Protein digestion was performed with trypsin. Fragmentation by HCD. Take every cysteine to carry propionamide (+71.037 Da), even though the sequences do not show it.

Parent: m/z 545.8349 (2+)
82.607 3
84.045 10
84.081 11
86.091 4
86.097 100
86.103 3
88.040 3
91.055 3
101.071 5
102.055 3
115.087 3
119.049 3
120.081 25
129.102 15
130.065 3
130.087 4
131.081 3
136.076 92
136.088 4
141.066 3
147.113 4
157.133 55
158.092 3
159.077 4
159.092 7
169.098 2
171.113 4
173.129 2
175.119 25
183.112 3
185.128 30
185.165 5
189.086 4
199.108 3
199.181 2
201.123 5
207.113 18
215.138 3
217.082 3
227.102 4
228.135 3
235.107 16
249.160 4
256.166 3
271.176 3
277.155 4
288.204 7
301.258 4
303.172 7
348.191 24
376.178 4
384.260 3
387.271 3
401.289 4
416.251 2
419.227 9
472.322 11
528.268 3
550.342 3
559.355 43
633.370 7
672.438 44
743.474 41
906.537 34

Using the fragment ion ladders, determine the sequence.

The precursor at m/z 545.8349 with charge 2+ has a neutral mass of 1089.655 Da.

Beginning at water plus a proton (19.018), read the y ions from the C-terminus:
y1 175.119: +156.101 = R
y2 288.204: +113.085 = L/I
y3 401.289: +113.085 = L/I
y4 472.322: +71.033 = A
y5 559.355: +87.033 = S
y6 672.438: +113.083 = L/I
y7 743.474: +71.036 = A
y8 906.537: +163.063 = Y
From the final y ion to the full peptide (MH+): 184.13 = a gap (could be A + L/I, in either order)

In the b series, reading runs from the N-terminus and begins at a proton (1.007):
b2 185.128: +184.121 = a gap (could be A + L/I, in either order)
b3 348.191: +163.063 = Y
b4 419.227: +71.036 = A

Reading, N- to C-terminus: <gap 184.121>YALSALLR (unresolved stretches are given as masses). Each L may be isoleucine.

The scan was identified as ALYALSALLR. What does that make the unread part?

184.121 Da is AL, whose residues add up to 184.121.
Total: 1089.655 Da calculated, 1089.655 Da from the precursor.

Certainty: very high, 99%
Matched peaks:
mz,ion
86.097,imm. L/I
136.076,imm. Y
157.133,a2
672.438,y6
559.355,y5
743.474,y7
906.537,y8
185.128,b2
175.119,y1
348.191,b3
207.113,internal-YA-CO
235.107,internal-YA
472.322,y4
419.227,b4
288.204,y2
201.123,internal-LS
401.289,y3
249.160,internal-LY-CO
159.077,internal-SA
277.155,internal-LY
131.081,internal-SA-CO
271.176,y2-NH3
141.066,internal-SA-H2O
158.092,y1-NH3
183.112,internal-LS-H2O
384.260,y3-NH3
173.129,internal-LS-CO